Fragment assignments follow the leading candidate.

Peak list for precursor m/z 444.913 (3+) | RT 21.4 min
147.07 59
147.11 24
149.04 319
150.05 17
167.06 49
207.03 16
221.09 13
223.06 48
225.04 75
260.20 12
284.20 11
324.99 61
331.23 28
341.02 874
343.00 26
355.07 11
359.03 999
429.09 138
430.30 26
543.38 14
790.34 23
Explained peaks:
mz,ion
147.11,y1 +K
260.20,y2 +I
331.23,y3 +A
430.30,y4 +V
543.38,y5 +L
790.34,b7
Peptide candidates: {"KLC(+57.02)DSGELVAIK": "90%"}
Mods: carbamidomethylation on C3 | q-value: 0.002 | Termini: one end was not made by the enzyme

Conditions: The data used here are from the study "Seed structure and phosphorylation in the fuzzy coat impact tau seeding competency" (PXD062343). Source organism: Homo sapiens. Recorded for this sample: treatment: GSK3 beta + SAPK4 (MAPK13) + CK1 delta kinases. Proteolysis: trypsin. Instrument: Orbitrap Exploris 480 (fragmentation by HCD).